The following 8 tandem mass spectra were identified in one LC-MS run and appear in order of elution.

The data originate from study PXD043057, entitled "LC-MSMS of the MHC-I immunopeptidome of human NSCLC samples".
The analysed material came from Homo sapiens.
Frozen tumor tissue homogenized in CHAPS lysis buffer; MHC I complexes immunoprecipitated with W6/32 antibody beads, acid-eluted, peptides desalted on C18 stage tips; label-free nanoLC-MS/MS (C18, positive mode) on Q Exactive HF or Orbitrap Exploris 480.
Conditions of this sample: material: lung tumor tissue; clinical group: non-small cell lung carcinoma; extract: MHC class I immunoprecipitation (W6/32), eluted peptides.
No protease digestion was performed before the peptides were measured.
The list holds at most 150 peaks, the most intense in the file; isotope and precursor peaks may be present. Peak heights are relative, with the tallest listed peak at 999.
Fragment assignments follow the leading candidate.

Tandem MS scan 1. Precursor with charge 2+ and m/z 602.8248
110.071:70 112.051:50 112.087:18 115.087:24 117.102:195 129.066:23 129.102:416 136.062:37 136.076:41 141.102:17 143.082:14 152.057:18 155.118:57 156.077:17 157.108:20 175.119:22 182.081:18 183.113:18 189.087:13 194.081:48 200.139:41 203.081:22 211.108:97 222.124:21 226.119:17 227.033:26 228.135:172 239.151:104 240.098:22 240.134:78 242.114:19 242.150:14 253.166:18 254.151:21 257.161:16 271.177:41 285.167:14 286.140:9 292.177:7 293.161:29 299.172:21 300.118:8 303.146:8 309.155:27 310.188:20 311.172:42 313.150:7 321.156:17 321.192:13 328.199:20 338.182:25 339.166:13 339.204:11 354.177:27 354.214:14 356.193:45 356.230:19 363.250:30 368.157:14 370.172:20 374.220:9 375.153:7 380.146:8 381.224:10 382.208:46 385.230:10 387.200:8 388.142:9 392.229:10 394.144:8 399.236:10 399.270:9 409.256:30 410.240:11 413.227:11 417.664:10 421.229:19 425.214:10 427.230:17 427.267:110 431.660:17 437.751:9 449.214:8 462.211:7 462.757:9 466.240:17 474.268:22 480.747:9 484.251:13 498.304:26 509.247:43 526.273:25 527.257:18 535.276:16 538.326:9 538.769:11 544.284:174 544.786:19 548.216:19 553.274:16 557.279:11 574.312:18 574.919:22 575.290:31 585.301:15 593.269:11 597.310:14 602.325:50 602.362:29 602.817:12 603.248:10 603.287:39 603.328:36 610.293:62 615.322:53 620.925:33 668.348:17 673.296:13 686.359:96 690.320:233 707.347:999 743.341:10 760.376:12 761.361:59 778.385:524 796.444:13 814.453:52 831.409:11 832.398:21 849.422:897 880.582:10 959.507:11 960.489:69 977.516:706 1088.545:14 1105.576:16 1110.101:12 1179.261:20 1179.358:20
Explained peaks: 182.081: y(1) +Y, 338.182: y(2) +R, 466.240: y(3) +Q, 553.274: y(4) +S, 610.293: y(5) +G, 707.347: y(6) +P, 354.177: y(6)++, 778.385: y(7) +A, 849.422: y(8) +A, 425.214: y(8)++, 977.516: y(9) +K, 1105.576: y(10) +Q, 228.135: b(2) +VQ, 356.230: b(3) +K, 427.267: b(4) +A, 498.304: b(5) +A, 321.156: y(2)-NH3, 449.214: y(3)-NH3, 593.269: y(5)-NH3, 690.320: y(6)-NH3, 760.376: y(7)-H2O, 761.361: y(7)-NH3, 831.409: y(8)-H2O, 832.398: y(8)-NH3, 959.507: y(9)-H2O, 960.489: y(9)-NH3, 480.747: y(9)-NH3++, 1088.545: y(10)-NH3, 544.284: y(10)-H2O++, 211.108: b(2)-NH3, 339.204: b(3)-NH3, 409.256: b(4)-H2O, 410.240: b(4)-NH3, 200.139: a(2), 399.270: a(4), 115.087: int(AA-CO), 143.082: int(AA), 226.119: int(APG), 240.134: int(AAP), 242.114: int(PGS), 257.161: int(QK), 271.177: int(KAA), 285.167: int(QR), 313.150: int(APGS), 328.199: int(QKA), 370.172: int(PGSQ), 399.236: int(QKAA), 526.273: int(PGSQR), 112.087: imm. R-NH3, 136.076: imm. Y, 544.786: y(10)-H2O++ isotope
Call: VQKAAPGSQRY
Estimated probability: 99%
Modifications: none
Molecular formula: C52H85N17O16
Explained intensity: 65%
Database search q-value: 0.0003

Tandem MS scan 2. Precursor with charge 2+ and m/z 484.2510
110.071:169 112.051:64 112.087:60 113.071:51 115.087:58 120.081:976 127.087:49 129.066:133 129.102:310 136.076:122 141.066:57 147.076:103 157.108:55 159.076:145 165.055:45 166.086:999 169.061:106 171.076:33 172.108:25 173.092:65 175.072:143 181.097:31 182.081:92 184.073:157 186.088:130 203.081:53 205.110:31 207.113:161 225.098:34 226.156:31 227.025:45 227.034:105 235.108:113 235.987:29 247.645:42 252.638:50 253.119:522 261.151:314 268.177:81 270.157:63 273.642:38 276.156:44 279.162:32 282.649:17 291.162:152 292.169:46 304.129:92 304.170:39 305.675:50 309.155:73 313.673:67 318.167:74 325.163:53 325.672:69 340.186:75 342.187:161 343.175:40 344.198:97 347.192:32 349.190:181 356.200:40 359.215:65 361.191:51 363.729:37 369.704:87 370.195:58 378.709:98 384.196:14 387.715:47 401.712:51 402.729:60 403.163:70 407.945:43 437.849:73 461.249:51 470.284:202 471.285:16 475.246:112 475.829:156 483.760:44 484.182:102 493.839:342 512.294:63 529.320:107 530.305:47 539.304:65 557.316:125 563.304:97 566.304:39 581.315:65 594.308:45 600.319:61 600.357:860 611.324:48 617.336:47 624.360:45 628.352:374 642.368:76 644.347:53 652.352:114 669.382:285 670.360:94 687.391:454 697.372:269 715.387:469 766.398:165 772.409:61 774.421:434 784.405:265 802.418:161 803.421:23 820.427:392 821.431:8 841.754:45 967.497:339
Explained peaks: 166.086: y(1) +F, 253.119: y(2) +S, 186.088: b(2) +GQ, 342.187: b(3) +R, 470.284: b(4) +K, 557.316: b(5) +S, 279.162: b(5)++, 628.352: b(6) +A, 715.387: b(7) +S, 802.418: b(8) +S, 401.712: b(8)++, 235.108: y(2)-H2O, 169.061: b(2)-NH3, 325.163: b(3)-NH3, 539.304: b(5)-H2O, 270.157: b(5)-H2O++, 611.324: b(6)-NH3, 305.675: b(6)-H2O++, 697.372: b(7)-H2O, 349.190: b(7)-H2O++, 784.405: b(8)-H2O, 529.320: a(5), 600.357: a(6), 687.391: a(7), 774.421: a(8), 475.246: precursor-H2O++, 967.497: precursor, 112.087: imm. R-NH3, 120.081: imm. F, 471.285: b(4) isotope, 803.421: b(8) isotope
Call: GQRKSASSF
Estimated probability: 99%
Modifications: none
Molecular formula: C40H66N14O14
Explained intensity: 52%
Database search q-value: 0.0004

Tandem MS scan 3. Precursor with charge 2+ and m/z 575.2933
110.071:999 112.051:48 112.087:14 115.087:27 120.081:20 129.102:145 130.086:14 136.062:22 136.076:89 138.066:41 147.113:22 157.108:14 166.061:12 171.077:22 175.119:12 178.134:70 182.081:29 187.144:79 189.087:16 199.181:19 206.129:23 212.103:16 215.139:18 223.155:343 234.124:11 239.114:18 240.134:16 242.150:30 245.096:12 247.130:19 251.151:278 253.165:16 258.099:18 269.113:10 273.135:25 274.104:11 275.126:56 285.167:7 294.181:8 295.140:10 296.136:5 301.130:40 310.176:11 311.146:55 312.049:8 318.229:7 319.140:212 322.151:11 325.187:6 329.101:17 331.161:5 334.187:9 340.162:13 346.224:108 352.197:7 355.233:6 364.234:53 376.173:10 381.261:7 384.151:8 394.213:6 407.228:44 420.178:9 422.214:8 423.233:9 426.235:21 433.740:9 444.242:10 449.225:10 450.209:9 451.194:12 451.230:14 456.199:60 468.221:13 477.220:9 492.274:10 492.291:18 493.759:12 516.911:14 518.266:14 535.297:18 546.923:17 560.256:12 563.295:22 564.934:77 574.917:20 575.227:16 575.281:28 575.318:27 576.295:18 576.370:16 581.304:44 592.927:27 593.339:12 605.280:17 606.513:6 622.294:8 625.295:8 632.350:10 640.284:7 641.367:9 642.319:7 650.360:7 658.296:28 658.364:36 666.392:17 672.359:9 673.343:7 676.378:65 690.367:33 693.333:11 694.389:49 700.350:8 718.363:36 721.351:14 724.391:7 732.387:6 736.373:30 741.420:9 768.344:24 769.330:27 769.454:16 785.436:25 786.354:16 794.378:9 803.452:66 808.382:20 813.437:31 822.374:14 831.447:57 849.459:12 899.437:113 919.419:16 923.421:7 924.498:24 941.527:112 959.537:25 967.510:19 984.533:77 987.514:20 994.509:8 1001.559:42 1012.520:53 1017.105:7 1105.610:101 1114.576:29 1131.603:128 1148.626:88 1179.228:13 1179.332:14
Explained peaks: 182.081: y(1) +Y, 319.140: y(2) +H, 456.199: y(3) +H, 658.296: y(5) +TT, 786.354: y(6) +Q, 899.437: y(7) +I, 1012.520: y(8) +L, 251.151: b(2) +HL, 364.234: b(3) +I, 492.291: b(4) +Q, 593.339: b(5) +T, 694.389: b(6) +T, 831.447: b(7) +H, 301.130: y(2)-H2O, 640.284: y(5)-H2O, 768.344: y(6)-H2O, 769.330: y(6)-NH3, 994.509: y(8)-H2O, 346.224: b(3)-H2O, 676.378: b(6)-H2O, 813.437: b(7)-H2O, 223.155: a(2), 666.392: a(6), 803.452: a(7), 239.114: int(TH), 242.150: int(IQ), 247.130: int(HH-CO), 275.126: int(HH), 322.151: int(TTH-H2O), 331.161: int(QTT), 340.162: int(TTH), 355.233: int(LIQ), 376.173: int(THH), 468.221: int(QTTH), 477.220: int(TTHH), 110.071: imm. H, 136.076: imm. Y
Call: HLIQTTHHY
Estimated probability: 99%
Modifications: none
Molecular formula: C52H76N16O14
Explained intensity: 54%
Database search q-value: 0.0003

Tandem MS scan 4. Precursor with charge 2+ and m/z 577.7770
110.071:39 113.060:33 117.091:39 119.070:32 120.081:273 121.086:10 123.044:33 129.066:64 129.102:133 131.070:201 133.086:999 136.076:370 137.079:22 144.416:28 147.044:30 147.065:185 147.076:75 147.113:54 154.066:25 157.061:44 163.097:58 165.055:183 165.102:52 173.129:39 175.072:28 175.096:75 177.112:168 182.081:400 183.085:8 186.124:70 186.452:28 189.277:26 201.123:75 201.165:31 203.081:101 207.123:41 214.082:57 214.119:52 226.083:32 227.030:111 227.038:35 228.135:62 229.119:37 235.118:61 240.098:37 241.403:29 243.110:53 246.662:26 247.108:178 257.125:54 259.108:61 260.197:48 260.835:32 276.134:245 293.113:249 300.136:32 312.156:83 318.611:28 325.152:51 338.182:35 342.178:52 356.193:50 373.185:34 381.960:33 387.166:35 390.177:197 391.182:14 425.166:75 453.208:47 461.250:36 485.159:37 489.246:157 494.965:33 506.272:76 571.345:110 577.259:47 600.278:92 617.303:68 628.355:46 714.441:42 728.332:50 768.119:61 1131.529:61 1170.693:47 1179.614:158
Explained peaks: 182.081: y(1) +Y, 276.134: b(2) +FQ, 390.177: b(3) +N, 489.246: b(4) +V, 617.303: b(5) +Q, 293.113: y(2)-H2O, 259.108: b(2)-NH3, 600.278: b(5)-NH3, 728.332: b(6)-NH3, 461.250: a(4), 342.178: int(QNV), 356.193: int(VQQ), 120.081: imm. F, 136.076: imm. Y, 121.086: imm. F isotope, 137.079: imm. Y isotope, 183.085: y(1) isotope, 391.182: b(3) isotope
Call: FQNVQQVEY
Estimated probability: 99%
Modifications: none
Molecular formula: C52H75N13O17
Explained intensity: 32%
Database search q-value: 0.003

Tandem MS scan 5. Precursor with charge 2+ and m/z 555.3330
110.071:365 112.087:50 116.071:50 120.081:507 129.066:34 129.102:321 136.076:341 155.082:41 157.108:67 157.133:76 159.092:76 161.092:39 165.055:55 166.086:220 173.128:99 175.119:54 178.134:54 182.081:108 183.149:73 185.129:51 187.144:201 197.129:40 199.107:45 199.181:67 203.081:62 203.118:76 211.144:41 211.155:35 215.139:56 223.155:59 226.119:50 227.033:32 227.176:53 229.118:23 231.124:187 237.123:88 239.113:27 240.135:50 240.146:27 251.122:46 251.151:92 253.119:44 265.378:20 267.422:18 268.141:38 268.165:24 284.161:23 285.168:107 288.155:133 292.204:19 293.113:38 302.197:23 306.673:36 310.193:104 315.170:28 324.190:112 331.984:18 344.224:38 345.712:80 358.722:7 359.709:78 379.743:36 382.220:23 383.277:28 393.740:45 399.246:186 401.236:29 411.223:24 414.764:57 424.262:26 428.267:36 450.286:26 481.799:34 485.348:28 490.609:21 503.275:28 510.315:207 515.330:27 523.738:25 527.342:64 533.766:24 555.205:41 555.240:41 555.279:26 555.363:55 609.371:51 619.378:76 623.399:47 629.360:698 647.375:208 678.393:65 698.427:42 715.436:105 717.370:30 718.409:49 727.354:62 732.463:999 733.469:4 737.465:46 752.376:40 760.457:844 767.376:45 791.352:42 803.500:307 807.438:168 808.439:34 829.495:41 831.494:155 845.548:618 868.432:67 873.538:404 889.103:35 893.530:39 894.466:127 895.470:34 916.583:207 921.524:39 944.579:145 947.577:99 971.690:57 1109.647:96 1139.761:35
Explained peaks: 166.086: y(1) +F, 237.123: y(2) +A, 285.168: b(2) +RQ, 382.220: b(3) +P, 510.315: b(4) +K, 647.375: b(5) +H, 324.190: b(5)++, 760.457: b(6) +L, 873.538: b(7) +L, 944.579: b(8) +A, 268.141: b(2)-NH3, 629.360: b(5)-H2O, 428.267: b(7)-H2O++, 619.378: a(5), 732.463: a(6), 845.548: a(7), 916.583: a(8), 110.071: imm. H, 112.087: imm. R-NH3, 120.081: imm. F, 733.469: a(6) isotope
Call: RQPKHLLAF
Estimated probability: 99%
Modifications: none
Molecular formula: C52H84N16O11
Explained intensity: 48%
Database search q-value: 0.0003

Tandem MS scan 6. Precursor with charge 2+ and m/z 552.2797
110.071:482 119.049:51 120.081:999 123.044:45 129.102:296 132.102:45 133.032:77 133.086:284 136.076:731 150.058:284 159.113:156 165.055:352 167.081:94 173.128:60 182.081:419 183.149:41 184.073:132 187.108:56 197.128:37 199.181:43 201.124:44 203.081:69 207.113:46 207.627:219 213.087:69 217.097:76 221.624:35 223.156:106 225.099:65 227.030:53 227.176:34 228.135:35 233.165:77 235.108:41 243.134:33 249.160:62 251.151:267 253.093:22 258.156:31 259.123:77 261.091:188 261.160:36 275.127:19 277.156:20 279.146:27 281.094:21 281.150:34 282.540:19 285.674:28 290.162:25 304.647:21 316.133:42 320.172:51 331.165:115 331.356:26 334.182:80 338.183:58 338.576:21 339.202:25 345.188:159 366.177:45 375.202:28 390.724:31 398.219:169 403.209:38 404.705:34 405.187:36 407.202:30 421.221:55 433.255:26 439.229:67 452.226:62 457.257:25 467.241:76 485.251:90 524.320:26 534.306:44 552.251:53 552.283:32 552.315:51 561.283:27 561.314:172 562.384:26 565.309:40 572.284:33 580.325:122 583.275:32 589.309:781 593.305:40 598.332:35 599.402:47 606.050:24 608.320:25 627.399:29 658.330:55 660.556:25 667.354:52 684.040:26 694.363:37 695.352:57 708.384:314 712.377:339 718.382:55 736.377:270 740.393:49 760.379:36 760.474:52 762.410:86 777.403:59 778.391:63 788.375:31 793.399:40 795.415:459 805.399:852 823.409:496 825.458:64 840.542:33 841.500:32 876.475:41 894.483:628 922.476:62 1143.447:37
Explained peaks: 182.081: y(1) +Y, 281.150: y(2) +V, 258.156: b(2) +RT, 345.188: b(3) +S, 221.624: b(4)++ +P, 589.309: b(5) +F, 736.377: b(6) +F, 823.409: b(7) +S, 922.476: b(8) +V, 572.284: b(5)-NH3, 805.399: b(7)-H2O, 561.314: a(5), 708.384: a(6), 795.415: a(7), 894.483: a(8), 552.283: precursor++, 120.081: imm. F, 136.076: imm. Y
Call: RTSPFFSVY
Estimated probability: 99%
Modifications: none
Molecular formula: C53H74N12O14
Explained intensity: 47%
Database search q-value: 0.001

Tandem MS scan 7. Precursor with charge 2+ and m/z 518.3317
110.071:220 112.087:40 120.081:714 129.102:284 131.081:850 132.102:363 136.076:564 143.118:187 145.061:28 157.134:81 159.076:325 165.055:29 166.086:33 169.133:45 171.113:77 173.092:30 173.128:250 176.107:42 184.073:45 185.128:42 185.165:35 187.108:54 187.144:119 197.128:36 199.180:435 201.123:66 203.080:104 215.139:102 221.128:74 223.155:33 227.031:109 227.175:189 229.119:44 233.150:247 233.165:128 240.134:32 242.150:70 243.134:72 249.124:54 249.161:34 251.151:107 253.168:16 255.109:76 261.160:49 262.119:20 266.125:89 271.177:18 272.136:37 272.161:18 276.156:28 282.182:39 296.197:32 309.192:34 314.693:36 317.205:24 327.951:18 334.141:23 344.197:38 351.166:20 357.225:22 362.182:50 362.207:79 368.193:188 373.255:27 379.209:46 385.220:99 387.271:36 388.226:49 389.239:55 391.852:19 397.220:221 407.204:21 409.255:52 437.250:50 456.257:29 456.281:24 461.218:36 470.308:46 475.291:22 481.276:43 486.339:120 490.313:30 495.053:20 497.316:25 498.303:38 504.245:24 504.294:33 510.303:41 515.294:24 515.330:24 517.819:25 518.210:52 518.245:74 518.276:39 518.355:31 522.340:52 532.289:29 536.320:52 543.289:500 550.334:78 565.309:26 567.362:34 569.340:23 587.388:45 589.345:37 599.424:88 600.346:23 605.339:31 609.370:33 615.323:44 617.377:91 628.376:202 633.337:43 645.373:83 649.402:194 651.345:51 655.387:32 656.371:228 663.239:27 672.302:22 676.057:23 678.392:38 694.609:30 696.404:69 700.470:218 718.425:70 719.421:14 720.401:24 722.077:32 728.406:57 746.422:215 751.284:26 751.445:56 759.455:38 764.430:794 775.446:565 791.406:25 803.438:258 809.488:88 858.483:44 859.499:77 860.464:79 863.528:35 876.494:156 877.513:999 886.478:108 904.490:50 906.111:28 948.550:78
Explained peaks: 132.102: y(1) +L, 397.220: y(3) +HQ, 510.303: y(4) +L, 609.370: y(5) +V, 696.404: y(6) +S, 809.488: y(7) +L, 227.175: b(2) +IL, 242.150: y(2)-H2O, 243.134: y(2)-NH3, 379.209: y(3)-H2O, 678.392: y(6)-H2O, 199.180: a(2), 110.071: imm. H
Call: ILLSVLHQL
Estimated probability: 90%
Modifications: none
Molecular formula: C49H86N12O12
Explained intensity: 12%
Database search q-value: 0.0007
Looks chimeric with: SAIDRIFTL, 2+, precursor 518.30. Ions: 159.076: b(2), 233.150: y(2), 272.161: b(3), 543.289: b(5), 649.402: y(5), 656.371: b(6), 764.430: y(6), 803.438: b(7), 877.513: y(7), 904.490: b(8), 948.550: y(8)

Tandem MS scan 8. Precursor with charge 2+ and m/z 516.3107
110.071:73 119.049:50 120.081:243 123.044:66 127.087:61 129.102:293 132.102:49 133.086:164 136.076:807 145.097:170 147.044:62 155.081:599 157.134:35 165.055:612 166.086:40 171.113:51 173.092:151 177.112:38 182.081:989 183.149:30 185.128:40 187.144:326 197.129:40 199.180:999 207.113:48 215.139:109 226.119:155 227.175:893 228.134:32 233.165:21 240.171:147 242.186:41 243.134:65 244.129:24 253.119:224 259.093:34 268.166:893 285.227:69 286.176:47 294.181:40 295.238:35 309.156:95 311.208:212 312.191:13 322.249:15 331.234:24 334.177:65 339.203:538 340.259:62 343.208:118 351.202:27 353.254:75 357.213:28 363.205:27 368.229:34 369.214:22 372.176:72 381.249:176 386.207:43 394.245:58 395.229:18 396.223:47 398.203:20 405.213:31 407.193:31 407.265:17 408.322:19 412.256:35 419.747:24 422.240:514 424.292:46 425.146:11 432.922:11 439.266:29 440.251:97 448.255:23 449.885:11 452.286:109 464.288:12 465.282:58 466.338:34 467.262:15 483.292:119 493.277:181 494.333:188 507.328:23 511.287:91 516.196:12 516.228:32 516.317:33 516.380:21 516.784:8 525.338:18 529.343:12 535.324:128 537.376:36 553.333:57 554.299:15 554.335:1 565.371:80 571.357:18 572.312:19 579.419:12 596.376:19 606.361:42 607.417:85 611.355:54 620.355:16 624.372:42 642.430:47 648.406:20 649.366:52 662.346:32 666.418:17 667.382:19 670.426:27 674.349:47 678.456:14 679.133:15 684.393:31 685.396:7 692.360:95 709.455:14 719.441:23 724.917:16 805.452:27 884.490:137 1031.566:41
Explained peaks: 182.081: y(1) +Y, 253.119: y(2) +A, 692.360: y(7), 805.452: y(8) +I, 227.175: b(2) +LL, 340.259: b(3) +I, 494.333: b(5) +PG, 607.417: b(6) +L, 678.456: b(7) +A, 407.193: y(4)-H2O, 674.349: y(7)-H2O, 322.249: b(3)-H2O, 199.180: a(2), 466.338: a(5), 579.419: a(6), 226.119: int(ATA-H2O), 244.129: int(ATA), 268.166: int(IPG), 286.176: int(LAT), 339.203: int(PGLA), 357.213: int(LATA), 381.249: int(LIPG), 440.251: int(PGLAT), 511.287: int(PGLATA), 136.076: imm. Y
Call: LLIPGLATAY
Estimated probability: 99%
Modifications: none
Molecular formula: C50H82N10O13
Explained intensity: 48%
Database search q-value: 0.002